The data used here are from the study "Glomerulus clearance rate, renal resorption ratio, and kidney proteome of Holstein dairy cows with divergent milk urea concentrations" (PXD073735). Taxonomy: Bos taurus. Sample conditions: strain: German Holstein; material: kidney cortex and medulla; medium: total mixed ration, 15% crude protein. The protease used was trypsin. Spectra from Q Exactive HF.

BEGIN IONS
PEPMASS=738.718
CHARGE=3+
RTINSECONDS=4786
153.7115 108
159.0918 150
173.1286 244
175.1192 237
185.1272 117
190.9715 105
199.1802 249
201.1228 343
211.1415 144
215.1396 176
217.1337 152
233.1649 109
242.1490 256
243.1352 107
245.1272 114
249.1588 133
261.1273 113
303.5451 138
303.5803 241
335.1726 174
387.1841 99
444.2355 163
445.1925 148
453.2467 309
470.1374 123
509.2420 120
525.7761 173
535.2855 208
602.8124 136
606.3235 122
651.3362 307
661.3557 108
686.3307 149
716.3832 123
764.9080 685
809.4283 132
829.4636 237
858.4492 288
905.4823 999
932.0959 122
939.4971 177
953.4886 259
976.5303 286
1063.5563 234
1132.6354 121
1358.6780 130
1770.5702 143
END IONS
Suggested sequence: SIEDLQPPSALSAPFTNSLAR
Match confidence: fairly confident, 90%
Calculated monoisotopic mass: 2213.1328 Da; From protein: Formin like 3 (FMNL3, A0AAA9TGU4); Residues: 174-194; Order not fixed by the main ion series: S1-I2, E3-D4, L5-Q6, P8-L11, P14-F15, T16-A20
Matched peaks:
- a2, 173.1286
- y1, 175.1192
- int AL, 185.1272
- b2, 201.1228
- int IE-CO, 215.1396
- int PF-CO, 217.1337
- int LQ, 242.1490
- int IE, 243.1352
- int PF, 245.1272
- y8-H2O++, 444.2355
- b4, 445.1925
- y8++, 453.2467
- y6, 661.3557
- b6, 686.3307
- y14++, 716.3832
- y15++, 764.9080
- y8, 905.4823
- y9, 976.5303
- y10, 1063.5563